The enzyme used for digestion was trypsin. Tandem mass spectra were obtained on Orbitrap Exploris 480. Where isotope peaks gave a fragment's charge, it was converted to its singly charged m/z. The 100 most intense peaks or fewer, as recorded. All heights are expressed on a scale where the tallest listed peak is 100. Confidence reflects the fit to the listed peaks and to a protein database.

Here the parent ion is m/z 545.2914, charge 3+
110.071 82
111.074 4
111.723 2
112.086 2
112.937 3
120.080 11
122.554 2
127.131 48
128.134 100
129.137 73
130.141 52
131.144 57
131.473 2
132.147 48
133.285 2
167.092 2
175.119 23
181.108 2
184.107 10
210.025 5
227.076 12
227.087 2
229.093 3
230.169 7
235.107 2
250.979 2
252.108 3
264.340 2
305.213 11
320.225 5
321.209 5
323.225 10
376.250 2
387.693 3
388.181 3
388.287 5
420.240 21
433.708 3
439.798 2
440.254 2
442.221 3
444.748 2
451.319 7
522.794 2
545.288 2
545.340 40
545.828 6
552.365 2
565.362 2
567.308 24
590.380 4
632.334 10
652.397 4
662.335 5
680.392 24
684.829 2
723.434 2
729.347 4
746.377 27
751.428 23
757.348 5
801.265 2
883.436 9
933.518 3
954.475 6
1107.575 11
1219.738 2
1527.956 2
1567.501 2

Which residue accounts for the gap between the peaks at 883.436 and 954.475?
A gap of 71.039 fits alanine (A), residue mass 71.037.

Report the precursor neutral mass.
First m/z − 1.00728, then × 3: 1632.852 Da.

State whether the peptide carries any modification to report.
Yes, list a TMTpro tag on the N-terminus.

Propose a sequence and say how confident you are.
[TMTpro]-DFLAHNNLTER 0.99

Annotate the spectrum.
ion	m/z
immonium H	110.071
immonium H 13C	111.074
immonium R-NH3	112.086
immonium F	120.080
reporter ion	127.131
reporter ion	128.134
reporter ion	129.137
reporter ion	130.141
reporter ion	131.144
reporter ion	132.147
y1	175.119
int(NN)	229.093
int(HN)	252.108
cleaved tag	305.213
y3-NH3	388.181
b1	420.240
y7-NH3^2	433.708
y7^2	442.221
b5^2	444.748
precursor^3	545.288
b2	567.308
y5	632.334
a3	652.397
b3	680.392
a4	723.434
y6-NH3	729.347
y6	746.377
b4	751.428
y7	883.436
y8	954.475

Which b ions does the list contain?
b1, b2, b3, b4 and b5.

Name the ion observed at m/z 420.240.
Ion b1 is the peak at m/z 420.240: the first residue (D), charge 1+.

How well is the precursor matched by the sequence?
The error is -1.3 ppm relative to the theoretical m/z of 545.2921.

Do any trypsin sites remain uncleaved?
No.